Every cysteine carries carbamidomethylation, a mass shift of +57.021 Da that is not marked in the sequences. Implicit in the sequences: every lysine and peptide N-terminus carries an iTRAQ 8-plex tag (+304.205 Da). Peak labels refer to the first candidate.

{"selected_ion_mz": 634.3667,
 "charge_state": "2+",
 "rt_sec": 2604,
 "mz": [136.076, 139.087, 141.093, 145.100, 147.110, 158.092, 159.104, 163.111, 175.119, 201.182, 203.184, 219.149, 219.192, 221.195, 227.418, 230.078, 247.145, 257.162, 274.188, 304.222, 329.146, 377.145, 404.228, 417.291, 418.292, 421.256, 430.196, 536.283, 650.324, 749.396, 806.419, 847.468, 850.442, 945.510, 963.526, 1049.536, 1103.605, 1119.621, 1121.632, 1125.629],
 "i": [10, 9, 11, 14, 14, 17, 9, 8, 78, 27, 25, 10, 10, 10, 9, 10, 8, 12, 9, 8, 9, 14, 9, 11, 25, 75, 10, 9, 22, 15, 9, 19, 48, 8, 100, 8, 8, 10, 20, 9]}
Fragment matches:
175.119 → y1
421.256 → y3
850.442 → y7
418.292 → b1
650.324 → y5
158.092 → y1-NH3
749.396 → y6
377.145 → int(NDF)
257.162 → y2-NH3
430.196 → int(TVND)
230.078 → int(ND)
219.149 → int(FV-CO)
329.146 → int(VND)
274.188 → y2
536.283 → y4
404.228 → y3-NH3
247.145 → int(FV)
Rank 1: LTVNDFVR - firm
Mods: only the fixed ones; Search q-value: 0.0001; Observed mass: 1266.719 Da; Order not fixed by the main ion series: none

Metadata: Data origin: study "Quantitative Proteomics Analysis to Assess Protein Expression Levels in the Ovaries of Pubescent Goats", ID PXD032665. Sampled organism(s): Capra hircus. Sample details: strain: Anhui white goat; material: ovary; itraq mix: prepubertal and pubertal ovaries. Protease: trypsin. What were the spectra measured on? Q Exactive HF.